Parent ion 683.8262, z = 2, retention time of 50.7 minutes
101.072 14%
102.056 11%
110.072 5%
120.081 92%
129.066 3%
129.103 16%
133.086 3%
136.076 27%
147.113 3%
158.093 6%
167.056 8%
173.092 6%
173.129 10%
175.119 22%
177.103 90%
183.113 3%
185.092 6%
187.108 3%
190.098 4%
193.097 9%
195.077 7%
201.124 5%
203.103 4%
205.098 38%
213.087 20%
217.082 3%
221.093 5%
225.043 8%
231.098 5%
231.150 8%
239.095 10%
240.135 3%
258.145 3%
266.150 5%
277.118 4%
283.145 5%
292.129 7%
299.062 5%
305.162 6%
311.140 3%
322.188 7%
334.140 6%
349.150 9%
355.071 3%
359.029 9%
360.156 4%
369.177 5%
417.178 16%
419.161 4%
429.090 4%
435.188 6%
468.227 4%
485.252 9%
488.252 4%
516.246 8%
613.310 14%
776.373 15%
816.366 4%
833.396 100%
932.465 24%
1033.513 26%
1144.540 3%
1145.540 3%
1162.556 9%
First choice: GFETVGYQYFR
How sure: very strong
Modifications: none | Chemical formula: C65H87N15O18 | Monoisotopic mass: 1365.6354 Da | From protein: Complement component C6 (C6, P13671) | Taxon: Homo sapiens | Observed mass: 1365.638 Da | Order not shown by the fragments: G1-F2
Assignments: 101.072 immonium Q, 102.056 immonium E, 120.081 immonium F, 136.076 immonium Y, 158.093 y1-NH3, 173.129 int(TV-CO), 175.119 y1, 177.103 a2, 183.113 int(TV-H2O), 193.097 int(GY-CO), 201.124 int(TV), 203.103 int(ET-CO), 205.098 b2, 213.087 int(ET-H2O), 221.093 int(GY), 231.098 int(ET), 240.135 int(TVG-H2O), 258.145 int(TVG), 277.118 int(FE), 283.145 int(YF-CO), 292.129 int(YQ), 305.162 y2-NH3, 311.140 int(YF), 322.188 y2, 334.140 b3, 349.150 int(GYQ), 417.178 b4-H2O, 435.188 b4, 468.227 y3-NH3, 485.252 y3, 516.246 b5-H2O, 613.310 y4, 776.373 y5, 816.366 y6-NH3, 833.396 y6, 932.465 y7, 1033.513 y8, 1144.540 y9-H2O, 1145.540 y9-H2O 13C, 1162.556 y9

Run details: Sample: Homo sapiens. Experimental condition: material: plasma; extract: strong anion exchange eluate, 1.6 M NaCl, chondroitinase ABC; method: Q Exactive, HCD. The spectra were recorded with HCD fragmentation.